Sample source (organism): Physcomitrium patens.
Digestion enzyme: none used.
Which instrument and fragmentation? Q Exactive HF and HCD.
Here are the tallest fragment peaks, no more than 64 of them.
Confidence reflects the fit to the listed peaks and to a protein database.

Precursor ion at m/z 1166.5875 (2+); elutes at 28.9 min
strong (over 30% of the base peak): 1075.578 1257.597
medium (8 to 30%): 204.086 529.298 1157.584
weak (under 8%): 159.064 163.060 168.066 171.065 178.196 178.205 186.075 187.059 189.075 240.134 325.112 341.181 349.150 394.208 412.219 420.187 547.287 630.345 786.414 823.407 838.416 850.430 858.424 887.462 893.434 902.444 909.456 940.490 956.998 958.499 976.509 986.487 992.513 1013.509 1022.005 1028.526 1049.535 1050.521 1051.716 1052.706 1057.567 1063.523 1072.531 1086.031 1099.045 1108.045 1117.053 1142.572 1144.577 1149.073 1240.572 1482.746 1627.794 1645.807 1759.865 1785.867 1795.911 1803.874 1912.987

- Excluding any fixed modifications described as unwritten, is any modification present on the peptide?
  Negative.

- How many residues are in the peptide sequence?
  Length: 23 residues.

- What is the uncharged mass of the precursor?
  Taking the proton mass 1.00728 off the m/z and then multiplying by 2 gives 2331.160 Da.

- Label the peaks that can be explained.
  * 529.298 = y6
* 630.345 = y7 +T
* 850.430 = y9 +YG
* 1075.578 = y11 +PK
* 1912.987 = y19
* 956.998 = y19++
* 992.513 = y20++ +A
* 1049.535 = y21++ +N
* 349.150 = b3 +YAN
* 420.187 = b4 +A
* 858.424 = b8
* 1028.526 = b10 +AV
* 1142.572 = b11 +N
* 1257.597 = b12 +D
* 1482.746 = b14 +PK
* 1645.807 = b15 +Y
* 823.407 = b15++
* 1803.874 = b17 +GT
* 902.444 = b17++
* 986.487 = b19++ +PA
* 1022.005 = b20++ +A
* 1072.531 = b21++ +T
* 1108.045 = b22++ +A
* 1057.567 = y11-H2O
* 1240.572 = b12-NH3
* 1627.794 = b15-H2O
* 1785.867 = b17-H2O
* 893.434 = b17-H2O++
* 1063.523 = b21-H2O++
* 1099.045 = b22-H2O++
* 1157.584 = parent-H2O++
* 240.134 = internal PAA
* 341.181 = internal DPK
* 412.219 = internal PAATA
* 547.287 = internal PKYGT

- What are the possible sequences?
  1. YANAPGQRAVNDPKYGTPAATAV	high

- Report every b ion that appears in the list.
  b3, b4, b8, b10, b11, b12, b14, b15, b17, b19, b20, b21 and b22.

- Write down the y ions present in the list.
  y6, y7, y9, y11, y19, y20 and y21.